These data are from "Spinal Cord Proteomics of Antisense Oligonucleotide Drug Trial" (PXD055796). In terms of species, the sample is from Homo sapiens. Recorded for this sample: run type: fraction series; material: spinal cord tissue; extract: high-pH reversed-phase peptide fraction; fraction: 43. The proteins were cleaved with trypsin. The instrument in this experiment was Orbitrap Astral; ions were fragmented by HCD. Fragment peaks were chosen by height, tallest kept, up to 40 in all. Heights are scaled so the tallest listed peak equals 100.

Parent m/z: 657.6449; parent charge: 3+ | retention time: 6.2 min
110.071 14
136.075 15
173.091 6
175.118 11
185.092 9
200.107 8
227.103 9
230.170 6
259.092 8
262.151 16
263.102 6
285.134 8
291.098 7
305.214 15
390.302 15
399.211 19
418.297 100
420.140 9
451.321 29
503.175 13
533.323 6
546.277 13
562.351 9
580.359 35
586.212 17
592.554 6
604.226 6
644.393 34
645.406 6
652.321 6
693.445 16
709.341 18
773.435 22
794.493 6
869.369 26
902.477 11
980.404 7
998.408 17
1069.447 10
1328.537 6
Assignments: y1 +R = 175.118, y2 +S = 262.151, y3 +H = 399.211, y3^2+ = 200.107, y4 +F = 546.277, y5 +Y = 709.341, y6 +C[+57.0215] = 869.369, y7 +E = 998.408, y8 +A = 1069.447, b1 +[+304.2071]-L = 418.297, b3 +PE = 644.393, b4 +E = 773.435, b5 +E = 902.477, y7-H2O = 980.404, a1 = 390.302, int(PE) = 227.103, int(EE) = 259.092, int(FH) = 285.134, Imm-H = 110.071, Imm-Y = 136.075, cleaved tag = 305.214
What it could be:
1. [+304.2071]-LPEEEAEC[+57.0215]YFHSR | confident, 99%
Modifications: a TMTpro tag on the N-terminus and carbamidomethylation on C8
Elemental formula: C80[13C]7H128N20[15N]2O28S
Mass error: -1.8 ppm
Intensity explained: 66%
Backbone bonds with an ion: 11 of 12
Observed mass: 1969.913 Da